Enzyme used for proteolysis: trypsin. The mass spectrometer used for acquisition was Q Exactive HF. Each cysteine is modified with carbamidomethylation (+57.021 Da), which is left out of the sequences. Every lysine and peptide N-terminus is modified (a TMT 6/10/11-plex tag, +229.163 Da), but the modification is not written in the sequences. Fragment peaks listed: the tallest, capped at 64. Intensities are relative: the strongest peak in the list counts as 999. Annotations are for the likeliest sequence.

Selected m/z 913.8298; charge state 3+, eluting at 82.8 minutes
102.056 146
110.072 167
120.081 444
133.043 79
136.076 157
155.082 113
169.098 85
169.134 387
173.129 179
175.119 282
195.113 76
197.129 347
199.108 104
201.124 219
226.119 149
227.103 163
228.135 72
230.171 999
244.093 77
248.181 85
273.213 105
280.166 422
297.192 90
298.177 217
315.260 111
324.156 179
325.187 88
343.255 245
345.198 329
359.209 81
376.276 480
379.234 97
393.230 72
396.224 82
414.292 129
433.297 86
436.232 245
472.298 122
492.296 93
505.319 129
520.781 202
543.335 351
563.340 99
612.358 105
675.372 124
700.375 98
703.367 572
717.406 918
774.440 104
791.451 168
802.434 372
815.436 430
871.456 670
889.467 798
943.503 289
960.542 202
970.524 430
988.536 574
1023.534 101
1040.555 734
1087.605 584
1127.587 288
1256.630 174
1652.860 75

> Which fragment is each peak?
{"y1": 175.119, "y3": 393.230, "y4": 492.296, "y7": 717.406, "y7 2+": 359.209, "y9": 943.503, "y10": 1040.555, "y10 2+": 520.781, "y11": 1127.587, "y12": 1256.630, "y16": 1652.860, "b1": 343.255, "b2": 414.292, "b3": 543.335, "b4": 703.367, "b5": 802.434, "b6": 889.467, "b7": 988.536, "b8": 1087.605, "y7-NH3": 700.375, "y10-NH3": 1023.534, "b6-H2O": 871.456, "b7-H2O": 970.524, "a1": 315.260, "a4": 675.372, "a5": 774.440, "a7": 960.542, "int. PG": 155.082, "int. VP-CO": 169.134, "int. VT-CO": 173.129, "int. PP": 195.113, "int. VP": 197.129, "int. PE-CO": 199.108, "int. VT": 201.124, "int. PGA": 226.119, "int. PE": 227.103, "int. GAV": 228.135, "int. PVT-H2O": 280.166, "int. PVT": 298.177, "int. PPE": 324.156, "int. PGAV": 325.187, "int. PGAVA": 396.224, "imm E": 102.056, "imm F": 120.081, "imm C(cam)": 133.043, "whole tag": 230.171}

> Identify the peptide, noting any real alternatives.
1. LAECVSVVPVTVESPPEPGAVAFR (very strong)

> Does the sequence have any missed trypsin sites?
No missed cleavages.